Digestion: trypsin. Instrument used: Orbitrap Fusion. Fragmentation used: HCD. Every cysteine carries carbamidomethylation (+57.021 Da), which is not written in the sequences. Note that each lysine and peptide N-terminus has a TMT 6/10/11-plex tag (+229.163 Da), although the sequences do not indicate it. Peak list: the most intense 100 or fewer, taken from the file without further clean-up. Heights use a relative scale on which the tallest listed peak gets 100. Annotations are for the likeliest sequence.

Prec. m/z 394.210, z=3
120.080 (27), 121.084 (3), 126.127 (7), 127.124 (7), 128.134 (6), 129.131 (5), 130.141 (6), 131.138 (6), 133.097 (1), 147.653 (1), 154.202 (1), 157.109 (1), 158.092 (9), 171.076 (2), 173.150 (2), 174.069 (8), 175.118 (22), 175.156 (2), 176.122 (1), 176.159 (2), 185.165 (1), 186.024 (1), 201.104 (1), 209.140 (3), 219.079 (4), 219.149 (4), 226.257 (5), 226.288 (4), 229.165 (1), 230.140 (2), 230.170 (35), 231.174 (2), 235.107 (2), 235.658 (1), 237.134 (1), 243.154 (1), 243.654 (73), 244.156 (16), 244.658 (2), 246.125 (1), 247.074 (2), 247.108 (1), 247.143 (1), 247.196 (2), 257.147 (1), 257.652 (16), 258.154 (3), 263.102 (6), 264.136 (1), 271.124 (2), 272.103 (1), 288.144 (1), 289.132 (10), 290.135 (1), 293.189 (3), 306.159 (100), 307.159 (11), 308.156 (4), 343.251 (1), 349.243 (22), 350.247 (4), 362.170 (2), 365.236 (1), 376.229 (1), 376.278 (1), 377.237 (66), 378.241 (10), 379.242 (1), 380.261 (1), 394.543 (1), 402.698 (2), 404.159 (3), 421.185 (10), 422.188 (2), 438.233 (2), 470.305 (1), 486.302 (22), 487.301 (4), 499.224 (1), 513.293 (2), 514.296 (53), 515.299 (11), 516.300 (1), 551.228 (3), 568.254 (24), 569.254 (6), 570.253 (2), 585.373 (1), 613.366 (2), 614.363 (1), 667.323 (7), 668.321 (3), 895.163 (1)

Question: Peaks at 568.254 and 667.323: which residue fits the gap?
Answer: gap=99.069; residue=valine (V); residue mass=99.068

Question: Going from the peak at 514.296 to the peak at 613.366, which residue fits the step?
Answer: The distance between the peaks is 99.070, which fits the residue mass of valine (V), 99.068.

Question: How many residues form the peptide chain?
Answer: The peptide is 7 residues long.

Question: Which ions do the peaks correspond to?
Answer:
- imm. F, 120.08
- imm. F 13C, 121.08
- reporter, 126.13
- reporter, 127.12
- reporter, 128.13
- reporter, 129.13
- reporter, 130.14
- reporter, 131.14
- y1-H2O, 157.11
- y1-NH3, 158.09
- y1, 175.12
- y1 13C, 176.12
- internal HV-CO, 209.14
- internal DM-CO, 219.08
- internal VF-CO, 219.15
- whole tag, 230.17
- whole tag 13C, 231.17
- internal FD-CO, 235.11
- internal HV, 237.13
- internal DM, 247.07
- internal VF, 247.14
- b2++, 257.65
- b2++ 13C, 258.15
- internal FD, 263.10
- y2-NH3, 289.13
- y2-NH3 13C, 290.14
- y2, 306.16
- y2 13C, 307.16
- a1, 349.24
- a1 13C, 350.25
- internal VFD, 362.17
- b1, 377.24
- b1 13C, 378.24
- b1 13C2, 379.24
- y6++, 402.70
- y3-NH3, 404.16
- y3, 421.19
- y3 13C, 422.19
- b5++, 438.23
- a2, 486.30
- a2 13C, 487.30
- b2, 514.30
- b2 13C, 515.30
- b2 13C2, 516.30
- y4-NH3, 551.23
- y4, 568.25
- y4 13C, 569.25
- y4 13C2, 570.25
- a3, 585.37
- b3, 613.37
- y5, 667.32
- y5 13C, 668.32

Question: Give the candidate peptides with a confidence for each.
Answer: FHVFDMR
How sure: high, 99%